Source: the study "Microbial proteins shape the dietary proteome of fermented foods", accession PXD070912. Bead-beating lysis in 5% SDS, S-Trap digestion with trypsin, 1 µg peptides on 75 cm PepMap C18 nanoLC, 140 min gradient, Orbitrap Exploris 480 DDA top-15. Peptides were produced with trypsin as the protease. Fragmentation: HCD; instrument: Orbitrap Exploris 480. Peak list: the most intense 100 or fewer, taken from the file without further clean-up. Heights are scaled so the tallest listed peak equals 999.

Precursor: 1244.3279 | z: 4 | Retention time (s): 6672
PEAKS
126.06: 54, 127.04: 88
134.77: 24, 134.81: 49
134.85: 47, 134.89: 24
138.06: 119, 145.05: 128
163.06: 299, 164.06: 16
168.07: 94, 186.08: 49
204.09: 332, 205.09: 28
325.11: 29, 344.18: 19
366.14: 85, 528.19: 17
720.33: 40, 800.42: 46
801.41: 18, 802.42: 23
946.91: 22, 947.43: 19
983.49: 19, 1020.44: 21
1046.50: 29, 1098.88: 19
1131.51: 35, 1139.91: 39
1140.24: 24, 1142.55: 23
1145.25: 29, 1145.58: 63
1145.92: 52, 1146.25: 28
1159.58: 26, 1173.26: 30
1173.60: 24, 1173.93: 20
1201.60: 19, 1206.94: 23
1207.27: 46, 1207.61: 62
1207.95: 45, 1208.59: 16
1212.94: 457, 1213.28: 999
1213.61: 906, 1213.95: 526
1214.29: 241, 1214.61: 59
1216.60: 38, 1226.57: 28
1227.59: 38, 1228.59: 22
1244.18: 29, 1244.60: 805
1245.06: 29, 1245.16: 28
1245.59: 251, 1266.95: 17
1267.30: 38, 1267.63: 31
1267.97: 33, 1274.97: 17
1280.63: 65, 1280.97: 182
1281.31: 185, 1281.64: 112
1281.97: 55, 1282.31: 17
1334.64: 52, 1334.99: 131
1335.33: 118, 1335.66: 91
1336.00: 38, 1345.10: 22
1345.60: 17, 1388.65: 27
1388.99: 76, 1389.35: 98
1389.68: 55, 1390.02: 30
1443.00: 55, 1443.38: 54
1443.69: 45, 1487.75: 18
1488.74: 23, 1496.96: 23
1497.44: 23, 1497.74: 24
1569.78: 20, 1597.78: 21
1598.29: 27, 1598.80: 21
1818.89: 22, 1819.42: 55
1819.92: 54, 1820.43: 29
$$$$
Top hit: no reliable match